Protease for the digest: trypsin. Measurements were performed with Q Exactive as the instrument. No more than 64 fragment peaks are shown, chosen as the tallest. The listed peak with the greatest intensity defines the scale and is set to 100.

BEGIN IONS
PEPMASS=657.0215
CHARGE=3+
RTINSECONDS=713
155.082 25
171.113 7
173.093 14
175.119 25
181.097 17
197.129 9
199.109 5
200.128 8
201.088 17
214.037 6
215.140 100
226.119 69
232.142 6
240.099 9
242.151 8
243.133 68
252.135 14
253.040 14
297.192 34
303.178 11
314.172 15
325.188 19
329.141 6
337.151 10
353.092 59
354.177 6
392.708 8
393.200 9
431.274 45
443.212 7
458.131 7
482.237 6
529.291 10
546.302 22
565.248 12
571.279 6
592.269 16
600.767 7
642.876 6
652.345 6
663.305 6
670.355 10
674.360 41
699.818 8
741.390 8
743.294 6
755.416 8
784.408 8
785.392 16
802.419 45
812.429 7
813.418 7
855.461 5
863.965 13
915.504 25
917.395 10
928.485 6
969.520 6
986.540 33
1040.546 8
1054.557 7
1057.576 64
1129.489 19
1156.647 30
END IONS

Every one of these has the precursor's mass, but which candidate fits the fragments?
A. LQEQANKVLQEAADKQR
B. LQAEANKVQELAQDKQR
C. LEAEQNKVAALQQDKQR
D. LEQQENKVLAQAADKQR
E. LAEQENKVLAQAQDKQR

Final answer: C, LEAEQNKVAALQQDKQR.

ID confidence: 0.99
Fragment ions: 171.11 is internal VA | 173.09 is internal EA-28 | 175.12 is y1 | 201.09 is internal EA | 215.14 is a2 | 242.15 is internal LQ | 243.13 is b2 | 303.18 is y2 | 314.17 is b3 | 392.71 is y6-18^2 | 393.20 is y6-17^2 | 431.27 is y3 | 443.21 is b4 | 529.29 is y9^2 | 546.30 is y4 | 571.28 is b5 | 642.88 is y11^2 | 674.36 is y5 | 755.42 is y13-17^2 | 784.41 is y6-18 | 785.39 is y6-17 | 802.42 is y6 | 813.42 is b7 | 863.97 is y15^2 | 915.50 is y7 | 928.49 is y16^2 | 969.52 is y8-17 | 986.54 is y8 | 1040.55 is y9-17 | 1054.56 is b10 | 1057.58 is y9 | 1156.65 is y10